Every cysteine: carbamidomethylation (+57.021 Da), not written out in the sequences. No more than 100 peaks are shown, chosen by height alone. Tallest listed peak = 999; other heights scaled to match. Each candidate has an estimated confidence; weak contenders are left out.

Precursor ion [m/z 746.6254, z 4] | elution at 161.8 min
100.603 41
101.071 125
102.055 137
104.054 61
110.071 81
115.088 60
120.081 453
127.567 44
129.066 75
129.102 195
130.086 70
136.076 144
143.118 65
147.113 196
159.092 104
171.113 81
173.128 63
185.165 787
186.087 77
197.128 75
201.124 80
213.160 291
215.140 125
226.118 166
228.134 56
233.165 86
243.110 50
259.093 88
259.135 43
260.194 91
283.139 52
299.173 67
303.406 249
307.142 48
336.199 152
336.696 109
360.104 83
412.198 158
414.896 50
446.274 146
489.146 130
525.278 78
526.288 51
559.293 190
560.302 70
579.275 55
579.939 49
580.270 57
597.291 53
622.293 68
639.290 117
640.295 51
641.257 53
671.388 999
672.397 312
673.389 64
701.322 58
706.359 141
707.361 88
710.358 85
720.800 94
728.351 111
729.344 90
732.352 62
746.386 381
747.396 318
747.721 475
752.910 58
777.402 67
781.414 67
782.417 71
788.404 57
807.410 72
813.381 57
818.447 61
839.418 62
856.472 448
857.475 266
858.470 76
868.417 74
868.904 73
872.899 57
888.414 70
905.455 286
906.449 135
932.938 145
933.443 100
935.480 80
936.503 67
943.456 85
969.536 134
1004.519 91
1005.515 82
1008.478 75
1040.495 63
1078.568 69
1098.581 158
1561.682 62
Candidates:
* IVDDEEYEKKDNFFIELGQPQWLK | probable, 90%
Mods: none | Molecular formula: C138H203N31O43 | Share of listed intensity explained: 51% | Bonds covered: 9 of 23 | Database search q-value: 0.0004 | Protein match: Sodium/calcium exchanger 2 (SLC8A2, Q9UPR5) | Organism: Homo sapiens | Order not shown by the fragments: I1-V2, D3-F13, F14-I15, G18-Q19, P20-Q21
Fragment annotation: imm. Q = 101.071; imm. E = 102.055; imm. F = 120.081; y1-H2O = 129.102; y1-NH3 = 130.086; imm. Y = 136.076; int(LG-CO) = 143.118; y1 = 147.113; imm. W = 159.092; int(LG) = 171.113; a2 = 185.165; int(GQ) = 186.087; b2 = 213.160; int(QP) = 226.118; int(EE) = 259.093; y2 = 260.194; int(GQP) = 283.139; int(LGQ) = 299.173; y5 2+ = 336.199; int(DDE) = 360.104; int(PQW) = 412.198; y3 = 446.274; int(DDEE) = 489.146; int(PQWL) = 525.278; y5 = 671.388; y5 isotope = 672.397; y6-NH3 = 782.417; b13 2+ = 813.381; y7 = 856.472; y7 isotope = 857.475; b15 2+ = 943.456; y8 = 969.536; y9 = 1098.581

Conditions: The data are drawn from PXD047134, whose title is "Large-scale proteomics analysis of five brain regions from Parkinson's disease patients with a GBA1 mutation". Sample species: Homo sapiens. Recorded for this sample: material: brain tissue; clinical group: idiopathic Parkinson's disease. Protease: trypsin. Data were collected with HCD fragmentation on Q Exactive HF.